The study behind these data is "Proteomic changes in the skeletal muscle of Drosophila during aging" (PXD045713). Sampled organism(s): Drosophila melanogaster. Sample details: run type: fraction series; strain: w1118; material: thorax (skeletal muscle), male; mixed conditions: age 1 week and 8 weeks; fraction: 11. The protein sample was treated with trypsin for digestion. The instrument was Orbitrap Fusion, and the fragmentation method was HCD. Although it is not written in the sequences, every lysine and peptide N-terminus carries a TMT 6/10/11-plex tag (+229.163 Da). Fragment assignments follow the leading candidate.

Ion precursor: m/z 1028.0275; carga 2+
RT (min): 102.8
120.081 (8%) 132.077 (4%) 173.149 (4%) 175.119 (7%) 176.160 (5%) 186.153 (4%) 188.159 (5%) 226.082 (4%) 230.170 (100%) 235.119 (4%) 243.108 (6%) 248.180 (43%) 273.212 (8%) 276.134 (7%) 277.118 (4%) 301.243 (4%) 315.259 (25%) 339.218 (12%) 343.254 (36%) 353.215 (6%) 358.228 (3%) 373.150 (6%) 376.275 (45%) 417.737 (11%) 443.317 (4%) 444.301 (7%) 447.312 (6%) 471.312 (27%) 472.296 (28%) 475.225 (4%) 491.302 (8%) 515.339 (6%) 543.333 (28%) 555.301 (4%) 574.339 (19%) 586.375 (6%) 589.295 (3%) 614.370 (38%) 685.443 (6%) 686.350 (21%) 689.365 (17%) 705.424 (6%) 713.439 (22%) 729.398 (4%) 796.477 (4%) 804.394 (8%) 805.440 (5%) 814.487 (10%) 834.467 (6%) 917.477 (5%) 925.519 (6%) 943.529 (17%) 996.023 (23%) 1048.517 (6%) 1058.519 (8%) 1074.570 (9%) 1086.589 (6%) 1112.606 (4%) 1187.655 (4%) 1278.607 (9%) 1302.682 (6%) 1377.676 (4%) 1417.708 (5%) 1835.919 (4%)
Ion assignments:
intact tag 230.170
y1 376.275
b4 614.370
b1 343.254
b2 472.296
b3 543.333
a1 315.259
precursor-64^2+ 996.023
b5 713.439
y3-64 574.339
y4-64 689.365
b7 943.529
b6 814.487
b8 1074.570
y9-64 1278.607
y5-64 804.394
y2 491.302
a2 444.301
b7-18 925.519
b10 1302.682
y7-64 1048.517
a5 685.443
a3 515.339
a4 586.375
b11 1417.708
y6-64 917.477
y10-64 1377.676
b9 1187.655
internal-TEMI 475.225
b6-18 796.477
Candidates, best first:
- IEAAVTEMIDDM(+15.99)DK 99%
Calculated monoisotopic mass: 2054.0317 Da
Intensity explained: 66%
Bond coverage: 13 of 13
From protein: GEO08987p1 (Dmel\CG5323, Q7JVK8)
Organism: Drosophila melanogaster
Precursor neutral mass: 2054.040 Da
Order not fixed by the main ion series: none